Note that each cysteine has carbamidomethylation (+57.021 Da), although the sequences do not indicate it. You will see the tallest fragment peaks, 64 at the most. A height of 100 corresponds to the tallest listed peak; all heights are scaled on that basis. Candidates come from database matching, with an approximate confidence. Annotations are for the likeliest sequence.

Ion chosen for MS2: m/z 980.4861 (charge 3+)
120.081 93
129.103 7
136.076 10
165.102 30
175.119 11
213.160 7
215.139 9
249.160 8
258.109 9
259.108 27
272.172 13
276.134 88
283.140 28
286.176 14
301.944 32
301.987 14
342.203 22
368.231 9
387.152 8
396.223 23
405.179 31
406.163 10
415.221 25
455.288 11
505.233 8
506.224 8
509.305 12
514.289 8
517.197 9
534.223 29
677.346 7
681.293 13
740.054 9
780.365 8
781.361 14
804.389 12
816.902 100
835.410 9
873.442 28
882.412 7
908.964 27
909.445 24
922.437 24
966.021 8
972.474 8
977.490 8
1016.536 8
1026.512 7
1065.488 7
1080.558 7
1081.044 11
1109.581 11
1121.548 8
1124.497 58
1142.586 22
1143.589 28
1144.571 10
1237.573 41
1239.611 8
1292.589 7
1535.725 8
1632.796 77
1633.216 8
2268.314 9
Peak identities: immonium F 120.081, immonium Y 136.076, y1 175.119, int TL 215.139, int QE 258.109, b2-NH3 259.108, b2 276.134, int PAN 283.140, int TLA 286.176, int QEE 387.152, int IPAN 396.223, b3 405.179, int EEF 406.163, int ETLA 415.221, int EEFV 505.233, a4 506.224, int PANII 509.305, b4-NH3 517.197, b4 534.223, y5 677.346, b5 681.293, b6 780.365, y15²⁺ 816.902, y7 835.410, y16²⁺ 873.442, y17²⁺ 908.964, y8 922.437, y20²⁺ 1080.558, y10 1124.497, y11 1237.573, y14 1535.725, y15 1632.796
Call: FQEEFVETLAIPANIISDSGTHTTYR - near certain, 99%
Mods: none | Elemental formula: C131H199N33O44 | Calculated mass: 2938.4349 Da | Precursor mass error: +0.5 ppm | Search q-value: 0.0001 | Precursor neutral mass: 2938.436 Da

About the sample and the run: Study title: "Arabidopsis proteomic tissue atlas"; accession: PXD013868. The sample was taken from Arabidopsis thaliana. Recorded for this sample: strain: Columbia-0; genotype: wild type. Cleavage enzyme: trypsin. The measurements used Q Exactive HF as the mass spectrometer and HCD for fragmentation.